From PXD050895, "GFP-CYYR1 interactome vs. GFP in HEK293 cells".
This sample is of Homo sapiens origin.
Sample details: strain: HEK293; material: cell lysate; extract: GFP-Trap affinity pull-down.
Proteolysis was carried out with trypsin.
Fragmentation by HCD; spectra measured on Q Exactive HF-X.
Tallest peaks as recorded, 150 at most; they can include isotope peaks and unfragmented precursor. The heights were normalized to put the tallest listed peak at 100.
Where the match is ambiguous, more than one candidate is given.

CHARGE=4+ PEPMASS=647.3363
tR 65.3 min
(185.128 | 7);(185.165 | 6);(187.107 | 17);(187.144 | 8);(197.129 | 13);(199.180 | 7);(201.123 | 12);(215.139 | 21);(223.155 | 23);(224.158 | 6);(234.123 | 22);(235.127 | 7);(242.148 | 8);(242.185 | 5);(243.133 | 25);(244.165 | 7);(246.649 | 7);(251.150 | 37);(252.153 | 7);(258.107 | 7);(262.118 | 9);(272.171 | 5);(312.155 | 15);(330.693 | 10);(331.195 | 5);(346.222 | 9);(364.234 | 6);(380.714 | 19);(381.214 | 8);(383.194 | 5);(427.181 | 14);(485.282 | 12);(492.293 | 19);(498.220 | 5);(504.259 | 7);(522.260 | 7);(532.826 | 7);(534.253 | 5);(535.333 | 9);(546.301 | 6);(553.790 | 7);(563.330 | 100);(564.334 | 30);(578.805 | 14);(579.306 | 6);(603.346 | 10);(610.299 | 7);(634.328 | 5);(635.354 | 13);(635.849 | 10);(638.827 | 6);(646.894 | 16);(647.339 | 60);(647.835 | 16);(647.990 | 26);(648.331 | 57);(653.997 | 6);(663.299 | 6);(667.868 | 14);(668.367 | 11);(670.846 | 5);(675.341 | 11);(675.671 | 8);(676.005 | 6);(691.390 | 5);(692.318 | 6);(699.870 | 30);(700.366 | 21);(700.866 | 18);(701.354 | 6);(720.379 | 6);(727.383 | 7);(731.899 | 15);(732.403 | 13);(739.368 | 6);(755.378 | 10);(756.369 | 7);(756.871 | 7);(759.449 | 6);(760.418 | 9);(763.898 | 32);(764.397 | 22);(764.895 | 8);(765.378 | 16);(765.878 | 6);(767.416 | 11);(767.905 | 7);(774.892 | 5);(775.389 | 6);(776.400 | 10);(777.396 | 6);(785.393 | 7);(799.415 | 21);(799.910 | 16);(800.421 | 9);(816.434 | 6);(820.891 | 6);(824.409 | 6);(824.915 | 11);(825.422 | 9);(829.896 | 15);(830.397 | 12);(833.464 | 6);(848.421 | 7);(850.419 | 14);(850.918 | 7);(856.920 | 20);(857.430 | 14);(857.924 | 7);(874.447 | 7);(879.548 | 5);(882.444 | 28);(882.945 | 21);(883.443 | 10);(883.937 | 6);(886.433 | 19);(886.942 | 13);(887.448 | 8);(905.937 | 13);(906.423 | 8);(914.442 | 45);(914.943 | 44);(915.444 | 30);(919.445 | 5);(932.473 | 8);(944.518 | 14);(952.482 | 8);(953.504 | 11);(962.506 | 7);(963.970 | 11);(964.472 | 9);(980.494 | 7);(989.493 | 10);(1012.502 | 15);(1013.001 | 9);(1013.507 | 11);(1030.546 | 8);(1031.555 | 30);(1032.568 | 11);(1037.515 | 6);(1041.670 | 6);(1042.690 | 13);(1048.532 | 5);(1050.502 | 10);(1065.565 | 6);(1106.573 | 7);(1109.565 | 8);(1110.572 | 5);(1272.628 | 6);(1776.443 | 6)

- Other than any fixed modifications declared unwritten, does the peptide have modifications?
  Modified: yes (oxidation on M20).

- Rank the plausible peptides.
  HLLQAPVDDAQEILHSRFPM[Oxidation]PR, very strong, 99%

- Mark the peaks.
  m/z 272.171: y2
m/z 522.260: y8 2+
m/z 578.805: y9 2+
m/z 635.354: y10 2+
m/z 699.870: y11 2+
m/z 763.898: y12 2+
m/z 799.415: y13 2+
m/z 856.920: y14 2+
m/z 914.442: y15 2+
m/z 963.970: y16 2+
m/z 1012.502: y17 2+
m/z 675.341: y17 3+
m/z 251.150: b2
m/z 364.234: b3
m/z 492.293: b4
m/z 246.649: b4 2+
m/z 563.330: b5
m/z 330.693: b6 2+
m/z 759.449: b7
m/z 989.493: b9
m/z 962.506: b17 2+
m/z 603.346: y10-CH4SO 2+
m/z 667.868: y11-CH4SO 2+
m/z 731.899: y12-CH4SO 2+
m/z 755.378: y12-NH3 2+
m/z 767.416: y13-CH4SO 2+
m/z 848.421: y14-NH3 2+
m/z 882.444: y15-CH4SO 2+
m/z 905.937: y15-NH3 2+
m/z 346.222: b3-H2O
m/z 546.301: b5-NH3
m/z 953.504: b17-H2O 2+
m/z 223.155: a2
m/z 535.333: a5
m/z 647.339: parent 4+
m/z 197.129: internal PV
m/z 215.139: internal EI-CO
m/z 242.148: internal LQ
m/z 243.133: internal EI
m/z 258.107: internal QE
m/z 312.155: internal PVD
m/z 383.194: internal APVD
m/z 427.181: internal PVDD
m/z 498.220: internal PVDDA
m/z 224.158: a2 13C
m/z 252.153: b2 13C
m/z 331.195: b6 2+ 13C
m/z 564.334: b5 13C
m/z 579.306: y9 2+ 13C
m/z 668.367: y11-CH4SO 2+ 13C
m/z 675.671: y17 3+ 13C
m/z 676.005: y17 3+ 13C2
m/z 700.366: y11 2+ 13C
m/z 700.866: y11 2+ 13C2
m/z 732.403: y12-CH4SO 2+ 13C
m/z 764.397: y12 2+ 13C
m/z 764.895: y12 2+ 13C2
m/z 799.910: y13 2+ 13C
m/z 857.430: y14 2+ 13C
m/z 857.924: y14 2+ 13C2
m/z 882.945: y15-CH4SO 2+ 13C
m/z 883.443: y15-CH4SO 2+ 13C2
m/z 883.937: y15-CH4SO 2+ 13C3
m/z 914.943: y15 2+ 13C
m/z 915.444: y15 2+ 13C2
m/z 964.472: y16 2+ 13C
m/z 1013.001: y17 2+ 13C
m/z 1013.507: y17 2+ 13C2

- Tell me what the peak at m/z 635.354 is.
  m/z 635.354 is y10 2+: the last 10 residues (ILHSRFPMPR), charge 2+.

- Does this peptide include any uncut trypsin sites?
  Uncut after R17; total 1.

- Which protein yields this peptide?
  Protein transport protein Sec23A (SEC23A, Q15436), residues 683 to 704.

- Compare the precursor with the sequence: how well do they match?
  Taking 647.3366 as the calculated m/z, the error equals -0.5 ppm.